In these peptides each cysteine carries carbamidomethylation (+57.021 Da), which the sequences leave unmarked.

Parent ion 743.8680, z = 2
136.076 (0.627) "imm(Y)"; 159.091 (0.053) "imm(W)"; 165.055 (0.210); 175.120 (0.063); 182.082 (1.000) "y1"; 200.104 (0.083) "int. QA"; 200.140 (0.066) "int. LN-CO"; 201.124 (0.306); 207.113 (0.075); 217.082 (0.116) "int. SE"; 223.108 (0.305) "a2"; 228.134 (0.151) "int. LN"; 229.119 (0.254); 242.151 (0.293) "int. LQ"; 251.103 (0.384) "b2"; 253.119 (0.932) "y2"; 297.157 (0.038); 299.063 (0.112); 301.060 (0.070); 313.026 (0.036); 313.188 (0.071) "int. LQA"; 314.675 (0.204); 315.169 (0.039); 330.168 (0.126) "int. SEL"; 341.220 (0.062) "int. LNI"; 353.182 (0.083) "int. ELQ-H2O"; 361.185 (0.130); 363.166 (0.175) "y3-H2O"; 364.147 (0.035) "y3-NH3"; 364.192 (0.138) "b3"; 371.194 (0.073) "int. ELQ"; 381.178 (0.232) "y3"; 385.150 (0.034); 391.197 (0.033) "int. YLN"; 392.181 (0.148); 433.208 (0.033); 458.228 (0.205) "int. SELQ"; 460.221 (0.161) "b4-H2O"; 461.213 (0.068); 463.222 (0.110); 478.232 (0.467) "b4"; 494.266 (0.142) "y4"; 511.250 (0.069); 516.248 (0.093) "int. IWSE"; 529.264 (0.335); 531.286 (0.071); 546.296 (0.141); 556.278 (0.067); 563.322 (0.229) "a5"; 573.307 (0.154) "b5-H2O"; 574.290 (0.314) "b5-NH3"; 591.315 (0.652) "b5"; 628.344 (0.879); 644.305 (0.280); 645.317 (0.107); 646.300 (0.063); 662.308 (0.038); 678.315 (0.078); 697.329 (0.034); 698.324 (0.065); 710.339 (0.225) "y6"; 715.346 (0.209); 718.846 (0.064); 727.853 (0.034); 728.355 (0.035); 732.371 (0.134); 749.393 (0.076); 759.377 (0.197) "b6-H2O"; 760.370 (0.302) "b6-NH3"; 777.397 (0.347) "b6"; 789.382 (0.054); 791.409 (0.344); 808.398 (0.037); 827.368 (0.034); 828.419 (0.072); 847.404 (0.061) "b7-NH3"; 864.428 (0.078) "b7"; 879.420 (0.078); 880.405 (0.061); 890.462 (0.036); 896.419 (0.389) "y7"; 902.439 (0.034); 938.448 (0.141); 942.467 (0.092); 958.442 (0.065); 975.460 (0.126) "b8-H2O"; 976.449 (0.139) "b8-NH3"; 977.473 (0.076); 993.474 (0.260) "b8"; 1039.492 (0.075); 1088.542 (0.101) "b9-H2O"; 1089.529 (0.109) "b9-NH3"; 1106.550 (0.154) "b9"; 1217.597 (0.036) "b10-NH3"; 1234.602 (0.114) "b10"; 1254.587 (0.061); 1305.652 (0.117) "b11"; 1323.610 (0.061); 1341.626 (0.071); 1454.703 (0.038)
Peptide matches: {"SYLNIWSELQAY": 0.99}
Modifications: none | Monoisotopic mass: 1485.7140 Da | Observed mass: 1485.721 Da | Residues whose order the peaks leave open: S1-Y2

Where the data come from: The sample was obtained from Homo sapiens. Fragmentation technique: HCD.